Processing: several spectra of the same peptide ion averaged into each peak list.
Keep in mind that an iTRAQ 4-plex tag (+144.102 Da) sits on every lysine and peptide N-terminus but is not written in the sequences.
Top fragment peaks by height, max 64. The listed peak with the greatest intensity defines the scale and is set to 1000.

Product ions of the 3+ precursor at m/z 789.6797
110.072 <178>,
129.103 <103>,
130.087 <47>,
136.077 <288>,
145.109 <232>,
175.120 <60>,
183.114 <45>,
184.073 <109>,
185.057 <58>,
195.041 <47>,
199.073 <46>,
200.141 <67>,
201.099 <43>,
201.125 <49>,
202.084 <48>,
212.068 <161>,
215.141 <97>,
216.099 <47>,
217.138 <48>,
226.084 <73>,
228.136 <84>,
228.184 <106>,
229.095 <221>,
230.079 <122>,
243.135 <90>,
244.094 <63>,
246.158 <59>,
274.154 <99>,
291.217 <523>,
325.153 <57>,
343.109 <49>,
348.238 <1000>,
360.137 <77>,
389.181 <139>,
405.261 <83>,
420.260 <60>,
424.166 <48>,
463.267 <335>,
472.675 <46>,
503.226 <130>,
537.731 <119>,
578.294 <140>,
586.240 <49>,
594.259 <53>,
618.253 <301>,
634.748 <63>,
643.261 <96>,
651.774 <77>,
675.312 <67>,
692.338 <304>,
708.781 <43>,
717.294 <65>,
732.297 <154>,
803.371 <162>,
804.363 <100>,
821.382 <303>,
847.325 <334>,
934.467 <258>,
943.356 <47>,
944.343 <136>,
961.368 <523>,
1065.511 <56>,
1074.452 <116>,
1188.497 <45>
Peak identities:
145.109 → cleaved tag
200.141 → internal NI-CO
201.099 → internal NN-CO
202.084 → internal DN-CO
215.141 → internal LE-CO
216.099 → internal EN-CO
226.084 → internal EN-H2O
228.136 → internal NI
229.095 → internal NN
230.079 → internal DN
243.135 → internal LE
244.094 → internal EN
246.158 → a1
274.154 → b1
291.217 → y1
348.238 → y2
360.137 → internal NNM
389.181 → b2
463.267 → y3
503.226 → b3
578.294 → y4
618.253 → b4
675.312 → y5-NH3
692.338 → y5
732.297 → b5
803.371 → y6-H2O
804.363 → y6-H2O 13C
821.382 → y6
847.325 → b6
934.467 → y7
943.356 → b7-H2O
944.343 → b7-NH3
961.368 → b7
1065.511 → y8
1074.452 → b8
1188.497 → b9
Matches:
* EDNDNDNINNMLENDDGK [confident, 99%]
Formula: C87[13C]6H147N27[15N]2O41S
Explained intensity: 75%
Bond coverage: 17 of 17

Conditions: Derived from Plasmodium falciparum. Fragment ions were generated by HCD.